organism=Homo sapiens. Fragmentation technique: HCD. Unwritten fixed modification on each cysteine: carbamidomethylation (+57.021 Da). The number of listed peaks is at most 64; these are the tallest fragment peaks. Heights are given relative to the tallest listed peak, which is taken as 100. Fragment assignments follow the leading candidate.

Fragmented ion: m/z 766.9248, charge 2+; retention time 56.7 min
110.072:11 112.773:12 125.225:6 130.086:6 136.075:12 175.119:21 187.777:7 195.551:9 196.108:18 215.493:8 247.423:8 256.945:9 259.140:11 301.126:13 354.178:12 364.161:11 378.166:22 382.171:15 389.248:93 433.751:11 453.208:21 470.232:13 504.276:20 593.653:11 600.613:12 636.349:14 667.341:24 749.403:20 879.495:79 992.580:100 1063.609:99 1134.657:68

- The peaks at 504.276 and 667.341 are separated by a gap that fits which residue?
  Observed difference: 163.065. Matching residue: tyrosine (Y). Residue mass: 163.063.

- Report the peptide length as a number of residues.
  Number of residues: 14.

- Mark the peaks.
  [(136.075, "Y immonium"), (175.119, "y1"), (259.140, "y2-NH3"), (378.166, "internal VYD"), (389.248, "y3"), (504.276, "y4"), (636.349, "b7-H2O"), (667.341, "y5"), (879.495, "y7"), (992.580, "y8"), (1063.609, "y9"), (1134.657, "y10")]

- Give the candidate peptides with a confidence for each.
  RGANAALLVYDITR (0.90)

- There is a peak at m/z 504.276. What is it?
  m/z 504.276 is labelled y4, which refers to the last 4 residues (DITR), charge 1+.

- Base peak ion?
  For m/z 992.580, the assignment is y8: the last 8 residues (LLVYDITR), charge 1+.

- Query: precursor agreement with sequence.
  Calculation gives m/z 766.9308, hence an error of -7.8 ppm.

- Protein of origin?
  Ras-related protein Rab-17 (RAB17, Q9H0T7), residues 89 to 102.